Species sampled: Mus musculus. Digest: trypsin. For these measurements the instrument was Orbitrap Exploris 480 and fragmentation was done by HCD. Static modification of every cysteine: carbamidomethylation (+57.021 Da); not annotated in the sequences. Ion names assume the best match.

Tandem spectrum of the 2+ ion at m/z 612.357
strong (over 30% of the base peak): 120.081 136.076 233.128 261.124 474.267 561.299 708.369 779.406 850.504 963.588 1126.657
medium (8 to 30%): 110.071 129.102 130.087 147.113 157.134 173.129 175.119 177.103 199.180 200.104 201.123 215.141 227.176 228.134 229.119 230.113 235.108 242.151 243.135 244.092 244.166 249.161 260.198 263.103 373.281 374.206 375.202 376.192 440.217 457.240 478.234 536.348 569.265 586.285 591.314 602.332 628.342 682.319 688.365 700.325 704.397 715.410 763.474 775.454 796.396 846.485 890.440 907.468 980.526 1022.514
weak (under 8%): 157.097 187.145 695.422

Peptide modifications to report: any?
No, nothing to report.

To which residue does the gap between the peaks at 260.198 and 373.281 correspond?
With a residue mass of 113.084, leucine or isoleucine (L/I) matches the gap of 113.083.

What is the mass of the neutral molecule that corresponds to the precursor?
Applying (m/z − 1.00728) × 2 yields 1222.699 Da.

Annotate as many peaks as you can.
y1 at 147.113; y2 at 260.198; y3 at 373.281; y4 at 536.348; y6 at 763.474; y7 at 850.504; y8 at 963.588; y9 at 1126.657; b2 at 261.124; b3 at 374.206; b6 at 688.365; y1-H2O at 129.102; y1-NH3 at 130.087; a2 at 233.128; internal YISN at 478.234; imm. Y at 136.076

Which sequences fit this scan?
PYISNIYLIK
P(correct): 99%

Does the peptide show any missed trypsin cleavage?
Zero.